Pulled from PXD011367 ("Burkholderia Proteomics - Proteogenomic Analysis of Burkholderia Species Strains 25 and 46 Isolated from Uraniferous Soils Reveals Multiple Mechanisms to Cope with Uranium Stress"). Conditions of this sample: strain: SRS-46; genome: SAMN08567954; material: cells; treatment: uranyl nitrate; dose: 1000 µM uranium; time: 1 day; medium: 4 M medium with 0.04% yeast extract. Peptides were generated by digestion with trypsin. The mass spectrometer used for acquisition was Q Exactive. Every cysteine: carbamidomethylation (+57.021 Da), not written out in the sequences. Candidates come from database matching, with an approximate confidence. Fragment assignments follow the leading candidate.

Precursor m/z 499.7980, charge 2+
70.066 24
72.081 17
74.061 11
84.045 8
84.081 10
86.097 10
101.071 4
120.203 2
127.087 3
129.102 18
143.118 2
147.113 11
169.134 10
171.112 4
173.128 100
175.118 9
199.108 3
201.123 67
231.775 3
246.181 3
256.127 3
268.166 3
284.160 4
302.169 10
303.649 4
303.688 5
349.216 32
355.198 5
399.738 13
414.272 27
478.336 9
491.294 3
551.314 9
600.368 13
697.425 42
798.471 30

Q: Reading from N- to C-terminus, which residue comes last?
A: The residue is lysine (K).

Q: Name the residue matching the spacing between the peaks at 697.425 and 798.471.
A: The spacing of 101.046 matches threonine (T), whose residue mass is 101.048.

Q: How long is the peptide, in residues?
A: It contains 10 residues.

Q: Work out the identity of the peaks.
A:
immonium P 70.066
immonium V 72.081
a1+ 74.061
immonium K-NH3 84.081
y1-H2O+ 129.102
int(AV-CO) 143.118
y1+ 147.113
int(AV) 171.112
a2+ 173.128
int(TP) 199.108
b2+ 201.123
y2+ 246.181
int(SPA) 256.127
int(PAV) 268.166
b3-H2O+ 284.160
b3+ 302.169
y7++ 349.216
int(VSPA) 355.198
y8++ 399.738
y4+ 414.272
int(PVSPAV) 551.314
y6+ 600.368
y7+ 697.425
y8+ 798.471

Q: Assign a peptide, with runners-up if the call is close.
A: TVTPVSPAVK (99%)

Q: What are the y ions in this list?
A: y1, y2, y4, y6, y7 and y8.

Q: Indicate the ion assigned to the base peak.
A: m/z 173.128 is identified as a2+, representing the first 2 residues (TV), charge 1+, minus CO.